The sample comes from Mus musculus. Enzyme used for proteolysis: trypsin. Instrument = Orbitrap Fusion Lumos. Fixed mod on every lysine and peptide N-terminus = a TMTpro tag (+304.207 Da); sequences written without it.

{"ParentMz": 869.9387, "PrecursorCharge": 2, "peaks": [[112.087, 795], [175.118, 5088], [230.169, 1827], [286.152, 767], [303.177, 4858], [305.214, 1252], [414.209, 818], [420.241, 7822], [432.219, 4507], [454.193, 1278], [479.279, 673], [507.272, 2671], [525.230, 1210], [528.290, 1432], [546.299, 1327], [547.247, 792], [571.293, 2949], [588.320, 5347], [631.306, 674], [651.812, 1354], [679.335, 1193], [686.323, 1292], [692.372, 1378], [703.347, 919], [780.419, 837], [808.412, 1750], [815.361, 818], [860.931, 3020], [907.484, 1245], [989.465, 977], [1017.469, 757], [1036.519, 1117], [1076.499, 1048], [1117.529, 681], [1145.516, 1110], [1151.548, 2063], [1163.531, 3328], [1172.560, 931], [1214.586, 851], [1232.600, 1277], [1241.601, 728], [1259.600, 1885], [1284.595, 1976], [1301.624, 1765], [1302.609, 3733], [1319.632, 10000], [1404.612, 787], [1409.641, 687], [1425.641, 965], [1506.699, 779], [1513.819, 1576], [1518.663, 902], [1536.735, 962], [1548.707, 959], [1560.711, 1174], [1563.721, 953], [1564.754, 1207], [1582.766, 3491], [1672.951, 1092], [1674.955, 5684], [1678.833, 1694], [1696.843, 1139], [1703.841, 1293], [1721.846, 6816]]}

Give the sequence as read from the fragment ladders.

For the precursor at m/z 869.9387 in charge state 2+, the neutral mass is 1737.863 Da.

With water plus a proton (19.018) as the starting point, the y ladder from the C-terminus reads:
y1 175.118: +156.100 = R
y2 303.177: +128.059 = Q
y3 432.219: +129.042 = E
y4 588.320: +156.101 = R
y5 703.347: +115.027 = D
y 1232.600: +529.253 = an unassigned stretch
y 1319.632: +87.032 = S
Delta (MH+ - last y): 419.24 = D with the terminal +304.21

b series, reading in from the N-terminus, initial value a proton (1.007):
b1 420.241: +419.234 = D with the terminal +304.21
b2 507.272: +87.031 = S
b 808.412: +301.140 = an unassigned stretch
b 907.484: +99.072 = V
b 1036.519: +129.035 = E
b 1151.548: +115.029 = D
b 1564.754: +413.206 = an unassigned stretch
Delta mass, final b ion to full peptide (MH+ minus water): 156.11 = R

From these steps alone: DS<gap 301.140>VEDREQR.

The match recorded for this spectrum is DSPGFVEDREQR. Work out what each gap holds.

301.140 Da is PGF, whose residues add up to 301.143.
The whole peptide comes to 1737.861 Da, against 1737.863 measured.

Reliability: very strong, 99%
Peak identities:
y1 175.118
y2 303.177
y3 432.219
y4 588.320
y5 703.347
y10 1232.600
y11 1319.632
b1 420.241
b2 507.272
b5 808.412
b6 907.484
b7 1036.519
b8 1151.548
b11 1564.754
y2-NH3 286.152
y3-H2O 414.209
y4-NH3 571.293
y5-NH3 686.323
y6-NH3 815.361
y9-H2O 1117.529
y10-H2O 1214.586
y11-H2O 1301.624
y11-NH3 1302.609
y11-NH3++ 651.812
a2 479.279
a5 780.419
precursor-H2O++ 860.931
R-NH3 immonium 112.087
whole tag 305.214